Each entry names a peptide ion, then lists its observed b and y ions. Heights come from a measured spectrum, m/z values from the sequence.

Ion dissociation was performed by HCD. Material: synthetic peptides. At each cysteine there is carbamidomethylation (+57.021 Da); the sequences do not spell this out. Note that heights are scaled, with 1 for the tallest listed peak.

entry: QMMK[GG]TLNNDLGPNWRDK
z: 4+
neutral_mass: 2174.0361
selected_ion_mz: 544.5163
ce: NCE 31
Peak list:
147.113	0.14 y1
260.106	0.06 b2
262.140	0.04 y2
391.147	0.05 b3
408.212	0.28 y6++
418.241	0.08 y3
436.722	0.46 y7++
493.264	0.49 y8++
550.778	0.35 y9++
595.639	0.03 y14+++
604.320	0.16 y4
607.799	0.56 y10++
639.320	0.10 y15+++
664.821	1.00 y11++
718.363	0.13 y5
721.363	0.19 y12++
771.887	0.16 y13++
815.416	0.26 y6
872.437	0.54 y7
892.956	0.05 y14++
985.521	0.17 y8
1100.548	0.05 y9

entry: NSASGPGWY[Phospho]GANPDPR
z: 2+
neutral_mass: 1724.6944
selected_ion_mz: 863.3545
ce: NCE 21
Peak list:
202.082	0.07 b2
272.172	1.00 y2
273.119	0.08 b3
360.151	0.12 b4
417.173	0.03 b5
484.251	0.38 y4
571.247	0.02 b7
598.294	0.15 y5
655.272	0.33 y11++
669.331	0.03 y6
683.782	0.30 y12++
726.353	0.15 y7
727.298	0.37 y13++
757.326	0.07 b8
762.817	0.25 y14++
806.333	0.10 y15++
969.383	0.27 y8
1000.356	0.11 b9
1057.377	0.02 b10
1128.415	0.06 b11
1155.462	0.08 y9
1212.483	0.03 y10
1242.458	0.25 b12
1309.536	0.21 y11
1366.558	0.19 y12
1453.590	0.10 y13
1454.537	0.38 b14

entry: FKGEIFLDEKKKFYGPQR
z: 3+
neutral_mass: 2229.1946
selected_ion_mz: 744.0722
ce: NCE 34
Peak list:
175.119	0.29 y1
276.171	0.30 b2
303.178	0.02 y2
333.192	0.07 b3
400.230	0.08 y3
418.239	0.01 b7++
448.243	0.05 y7++
457.252	0.38 y4
462.235	0.11 b4
512.290	0.09 y8++
575.319	0.07 b5
576.338	0.17 y9++
620.315	0.49 y5
640.859	0.20 y10++
698.373	0.15 y11++
722.387	0.05 b6
732.417	0.02 b12++
754.915	0.19 y12++
767.383	0.84 y6
828.449	0.43 y13++
835.471	0.03 b7
884.991	0.25 y14++
887.482	0.01 b14++
895.478	0.79 y7
949.512	0.10 y15++
950.498	0.05 b8
978.023	1.00 y16++
1023.573	0.42 y8
1042.070	0.05 y17++
1151.668	0.16 y9
1280.711	0.13 y10
1335.731	0.03 b11
1395.738	0.22 y11
1508.822	0.12 y12
1655.890	0.06 y13

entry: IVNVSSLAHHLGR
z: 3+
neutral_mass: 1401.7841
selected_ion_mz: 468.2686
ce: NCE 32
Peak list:
175.119	0.12 y1
213.160	0.43 b2
232.140	0.23 y2
241.645	0.03 y4++
310.175	0.18 y5++
327.203	0.21 b3
345.224	0.26 y3
345.693	0.11 y6++
402.235	0.10 y7++
445.751	0.23 y8++
482.283	0.55 y4
489.267	1.00 y9++
529.791	0.04 b10++
538.802	0.36 y10++
595.823	0.90 y11++
619.342	0.52 y5
645.357	0.30 y12++
690.379	0.58 y6
803.464	0.19 y7
890.495	0.32 y8
977.528	1.00 y9
1076.596	0.06 y10

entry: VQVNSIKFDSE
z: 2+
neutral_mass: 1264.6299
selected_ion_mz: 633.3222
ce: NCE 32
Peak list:
148.060	0.11 y1
228.134	1.00 b2
235.092	0.15 y2
327.203	0.10 b3
441.246	0.02 b4
497.188	0.03 y4
528.278	0.02 b5
625.283	0.44 y5
641.362	0.01 b6
738.367	0.11 y6
825.399	0.14 y7
939.442	0.30 y8
1031.552	0.04 b9
1038.510	0.45 y9
1118.584	0.01 b10
1166.569	0.02 y10

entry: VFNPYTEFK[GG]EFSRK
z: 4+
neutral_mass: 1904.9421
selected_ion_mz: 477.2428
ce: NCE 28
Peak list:
147.113	0.03 y1
247.144	0.41 b2
269.161	0.02 y4++
303.214	0.01 y2
361.187	0.18 b3
390.246	0.03 y3
429.223	0.03 y9+++
454.751	0.06 y6++
458.240	0.15 b4
515.928	0.18 y11+++
528.285	0.33 y7++
537.314	0.05 y4
553.942	0.04 y12+++
592.807	0.27 y8++
621.303	0.05 b5
643.330	1.00 y9++
666.357	0.10 y5
724.862	0.07 y10++
773.388	0.25 y11++
830.410	0.01 y12++
908.495	0.03 y6
1055.563	0.03 y7

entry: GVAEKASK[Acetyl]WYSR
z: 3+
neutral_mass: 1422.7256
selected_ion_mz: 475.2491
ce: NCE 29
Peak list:
157.097	0.25 b2
175.119	0.04 y1
228.134	0.03 b3
262.151	0.10 y2
357.177	0.03 b4
425.214	0.22 y3
534.285	0.42 y8++
556.309	0.01 b6
598.807	0.14 y9++
611.294	0.28 y4
625.314	0.06 b11++
634.325	1.00 y10++
781.399	0.07 y5
813.446	0.03 b8
868.431	0.29 y6
939.468	0.38 y7
1067.563	0.08 y8